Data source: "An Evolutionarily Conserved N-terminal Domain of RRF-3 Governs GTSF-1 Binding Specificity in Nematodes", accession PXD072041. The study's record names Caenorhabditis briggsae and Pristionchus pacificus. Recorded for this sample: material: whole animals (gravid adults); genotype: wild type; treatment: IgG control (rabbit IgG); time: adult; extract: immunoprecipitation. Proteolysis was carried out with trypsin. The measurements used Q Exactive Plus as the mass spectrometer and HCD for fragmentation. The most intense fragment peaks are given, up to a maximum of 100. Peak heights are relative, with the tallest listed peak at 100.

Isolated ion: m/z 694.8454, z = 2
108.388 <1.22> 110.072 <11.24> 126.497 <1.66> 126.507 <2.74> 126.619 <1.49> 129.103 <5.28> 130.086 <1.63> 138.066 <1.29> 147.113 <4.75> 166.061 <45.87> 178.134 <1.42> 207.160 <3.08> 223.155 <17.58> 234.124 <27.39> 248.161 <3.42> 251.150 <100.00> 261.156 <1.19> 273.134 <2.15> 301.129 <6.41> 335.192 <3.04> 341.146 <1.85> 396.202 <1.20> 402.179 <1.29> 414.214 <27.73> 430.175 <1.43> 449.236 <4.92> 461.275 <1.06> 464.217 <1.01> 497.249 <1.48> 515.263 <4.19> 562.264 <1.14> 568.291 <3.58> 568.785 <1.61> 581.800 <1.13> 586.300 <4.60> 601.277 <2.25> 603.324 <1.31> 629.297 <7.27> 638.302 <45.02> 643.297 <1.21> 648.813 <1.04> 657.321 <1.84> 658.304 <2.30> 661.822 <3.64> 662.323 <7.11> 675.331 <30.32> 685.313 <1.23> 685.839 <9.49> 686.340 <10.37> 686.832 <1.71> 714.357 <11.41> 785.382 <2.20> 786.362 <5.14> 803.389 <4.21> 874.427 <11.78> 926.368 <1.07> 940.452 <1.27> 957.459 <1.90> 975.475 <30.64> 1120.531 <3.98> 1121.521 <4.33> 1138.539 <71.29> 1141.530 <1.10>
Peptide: IHYTAQPENSTK
Est. probability: 0.99
Alternative assignments: -
Modifications: none | Cleavages seen: 10 of 11 | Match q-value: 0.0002 | Order taken from the database: P7-E8
Peak identities:
- immonium H, 110.072
- y1-H2O, 129.103
- y1-NH3, 130.086
- y1, 147.113
- a2, 223.155
- y2, 248.161
- b2, 251.150
- int. HY-CO, 273.134
- int. HY, 301.129
- y3, 335.192
- int. PEN, 341.146
- b3-H2O, 396.202
- int. HYT, 402.179
- b3, 414.214
- y4, 449.236
- int. YTAQ, 464.217
- b4-H2O, 497.249
- b4, 515.263
- b10-H2O++, 562.264
- b5-H2O, 568.291
- b5, 586.300
- y11-H2O++, 629.297
- y11++, 638.302
- y6-H2O, 657.321
- y6-NH3, 658.304
- y6, 675.331
- prec-H2O++, 685.839
- prec-H2O++ 13C, 686.340
- b6, 714.357
- y7-H2O, 785.382
- y7-NH3, 786.362
- y7, 803.389
- y8, 874.427
- b8, 940.452
- y9-H2O, 957.459
- y9, 975.475
- y10-H2O, 1120.531
- y10-NH3, 1121.521
- y10, 1138.539
- b10, 1141.530